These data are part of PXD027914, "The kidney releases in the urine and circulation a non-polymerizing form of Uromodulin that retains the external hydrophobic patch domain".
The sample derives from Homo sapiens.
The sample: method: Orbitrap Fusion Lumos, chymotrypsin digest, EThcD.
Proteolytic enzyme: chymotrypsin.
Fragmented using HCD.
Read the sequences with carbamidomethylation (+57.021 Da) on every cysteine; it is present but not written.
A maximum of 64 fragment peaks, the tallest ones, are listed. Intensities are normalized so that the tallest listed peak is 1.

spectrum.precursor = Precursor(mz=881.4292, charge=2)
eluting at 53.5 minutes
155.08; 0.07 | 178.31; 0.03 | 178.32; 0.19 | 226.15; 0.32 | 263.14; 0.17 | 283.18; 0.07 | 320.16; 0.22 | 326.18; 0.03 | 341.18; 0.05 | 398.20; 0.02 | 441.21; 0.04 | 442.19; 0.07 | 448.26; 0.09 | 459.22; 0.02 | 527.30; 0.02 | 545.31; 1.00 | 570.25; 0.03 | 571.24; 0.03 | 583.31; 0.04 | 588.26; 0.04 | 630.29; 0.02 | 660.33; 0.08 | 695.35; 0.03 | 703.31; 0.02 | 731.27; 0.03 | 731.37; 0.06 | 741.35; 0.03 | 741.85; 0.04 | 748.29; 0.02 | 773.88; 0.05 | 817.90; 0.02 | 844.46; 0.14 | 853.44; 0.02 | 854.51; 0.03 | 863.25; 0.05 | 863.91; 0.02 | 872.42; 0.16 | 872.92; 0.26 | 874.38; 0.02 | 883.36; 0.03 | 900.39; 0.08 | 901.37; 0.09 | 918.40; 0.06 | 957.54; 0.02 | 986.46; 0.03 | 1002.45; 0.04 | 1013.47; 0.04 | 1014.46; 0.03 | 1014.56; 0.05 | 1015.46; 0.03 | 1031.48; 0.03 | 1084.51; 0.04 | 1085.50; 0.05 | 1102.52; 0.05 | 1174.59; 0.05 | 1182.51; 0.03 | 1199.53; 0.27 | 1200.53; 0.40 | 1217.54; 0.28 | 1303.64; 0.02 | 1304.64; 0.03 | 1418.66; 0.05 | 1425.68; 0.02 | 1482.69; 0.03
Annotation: 263.14 is y2 +PF, 320.16 is y3 +G, 448.26 is y4 +K, 545.31 is y5 +P, 660.33 is y6 +D, 731.37 is y7 +A, 844.46 is y8 +L, 957.54 is y9 +I, 1014.56 is y10 +G, 1174.59 is y11 +C, 1303.64 is y12 +E, 1418.66 is y13 +N[+0.9840], 773.88 is y14 2+ +K, 459.22 is b4, 588.26 is b5 +E, 748.29 is b6 +C, 918.40 is b8 +GI, 1031.48 is b9 +L, 1102.52 is b10 +A, 1217.54 is b11 +D, 326.18 is b3-H2O, 441.21 is b4-H2O, 442.19 is b4-NH3, 570.25 is b5-H2O, 571.24 is b5-NH3, 731.27 is b6-NH3, 900.39 is b8-H2O, 901.37 is b8-NH3, 1013.47 is b9-H2O, 1014.46 is b9-NH3, 1084.51 is b10-H2O, 1085.50 is b10-NH3, 1199.53 is b11-H2O, 1200.53 is b11-NH3, 1425.68 is b13-NH3, 1482.69 is b14-NH3, 741.35 is b14-H2O 2+, 741.85 is b14-NH3 2+, 872.42 is parent-H2O 2+, 872.92 is parent-NH3 2+, 155.08 is GP internal, 226.15 is PK internal, 283.18 is PKG internal, 341.18 is DPK internal, 398.20 is DPKG internal, 1015.46 is b9-NH3 iso1, 1304.64 is y12 iso1
Proposed peptide: QSKN[+0.9840]ECGILADPKGPF
Est. probability: 0.99
PTMs: deamidation on N4 | Formula: C76H120N20O26S | Calculated monoisotopic mass: 1760.8403 Da | Share of listed intensity explained: 88% | Protein match: IgGFc-binding protein (FCGBP, Q9Y6R7) | Protein's organism: Homo sapiens | Precursor neutral mass: 1760.844 Da